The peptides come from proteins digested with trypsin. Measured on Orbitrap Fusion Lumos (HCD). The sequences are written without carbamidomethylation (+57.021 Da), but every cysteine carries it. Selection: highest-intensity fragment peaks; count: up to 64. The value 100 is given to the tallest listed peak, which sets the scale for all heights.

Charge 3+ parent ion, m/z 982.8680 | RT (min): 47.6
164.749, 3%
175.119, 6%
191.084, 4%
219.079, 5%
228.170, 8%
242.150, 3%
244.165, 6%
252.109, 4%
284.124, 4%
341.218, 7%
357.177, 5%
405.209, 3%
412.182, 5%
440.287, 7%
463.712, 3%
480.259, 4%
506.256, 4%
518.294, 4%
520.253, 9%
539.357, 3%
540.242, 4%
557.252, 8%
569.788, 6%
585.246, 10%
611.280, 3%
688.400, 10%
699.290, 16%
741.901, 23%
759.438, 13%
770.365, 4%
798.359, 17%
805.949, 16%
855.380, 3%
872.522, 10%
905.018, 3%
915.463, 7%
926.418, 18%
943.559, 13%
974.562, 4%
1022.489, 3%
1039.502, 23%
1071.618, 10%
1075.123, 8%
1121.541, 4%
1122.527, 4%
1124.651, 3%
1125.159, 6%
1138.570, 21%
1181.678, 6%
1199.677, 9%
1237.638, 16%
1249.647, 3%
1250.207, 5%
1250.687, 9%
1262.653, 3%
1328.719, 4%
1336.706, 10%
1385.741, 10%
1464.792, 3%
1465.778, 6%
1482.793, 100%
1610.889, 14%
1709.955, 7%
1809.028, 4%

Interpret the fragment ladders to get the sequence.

The precursor's neutral mass is 2945.582 Da, given m/z 982.8680 and charge 3+.

The y series is read from the C-terminus and starts from water plus a proton (19.018):
y1 175.119: +156.101 = R
y3 405.209: +230.090 = possibly E + T, or M + V
y4 518.294: +113.085 = L/I
y6 688.400: +170.106 = possibly A + V, or G + L/I
y7 759.438: +71.038 = A
y8 872.522: +113.084 = L/I
y9 943.559: +71.037 = A
y10 1071.618: +128.059 = Q
y11 1199.677: +128.059 = Q
y12 1328.719: +129.042 = E
y13 1385.741: +57.022 = G
y14 1482.793: +97.052 = P
y15 1610.889: +128.096 = K
y16 1709.955: +99.066 = V
y17 1809.028: +99.073 = V
Last y ion to MH+: 1137.56 = a stretch that the mass alone does not identify

b series, N-terminal residue first, counted from a proton (1.007):
b2 219.079: +218.072 = possibly A + M(+15.99), or M + S
b ion 585.246: +366.167 = a stretch that the mass alone does not identify
b ion 699.290: +114.044 = N
b ion 798.359: +99.069 = V
b ion 855.380: +57.021 = G
b ion 926.418: +71.038 = A
b ion 1039.502: +113.084 = L/I
b ion 1138.570: +99.068 = V
b ion 1237.638: +99.068 = V
b ion 1336.706: +99.068 = V
b ion 1464.792: +128.086 = K

Combined: {218.072}{366.167}NVGALVVVKPGEQQALA{170.106}L{230.090}R. These steps give only the mass of each gap. Each L may be isoleucine.

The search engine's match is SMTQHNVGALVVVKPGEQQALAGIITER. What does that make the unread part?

Gap 218.072 -> SM (218.073)
Gap 366.167 -> TQH (366.165)
Gap 170.106 -> GI (170.106)
Gap 230.090 -> TE (230.090)
The whole peptide comes to 2945.576 Da, against 2945.582 measured.

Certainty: 99%
Ions assigned: 175.119 [y1] | 405.209 [y3] | 518.294 [y4] | 688.400 [y6] | 759.438 [y7] | 872.522 [y8] | 943.559 [y9] | 1071.618 [y10] | 1199.677 [y11] | 1328.719 [y12] | 1385.741 [y13] | 1482.793 [y14] | 741.901 [y14++] | 1610.889 [y15] | 805.949 [y15++] | 1709.955 [y16] | 1809.028 [y17] | 905.018 [y17++] | 1075.123 [y21++] | 1124.651 [y22++] | 1181.678 [y23++] | 1250.207 [y24++] | 219.079 [b2] | 585.246 [b5] | 699.290 [b6] | 798.359 [b7] | 855.380 [b8] | 926.418 [b9] | 463.712 [b9++] | 1039.502 [b10] | 520.253 [b10++] | 1138.570 [b11] | 569.788 [b11++] | 1237.638 [b12] | 1336.706 [b13] | 1464.792 [b14] | 1465.778 [y14-NH3] | 284.124 [b5-H2O++] | 1121.541 [b11-NH3] | 191.084 [a2] | 557.252 [a5] | 770.365 [a7] | 228.170 [internal-VK] | 242.150 [internal-GAL] | 252.109 [internal-HN] | 341.218 [internal-VGAL] | 412.182 [internal-PGEQ] | 540.242 [internal-PGEQQ] | 611.280 [internal-PGEQQA] | 1125.159 [y22++ isotope]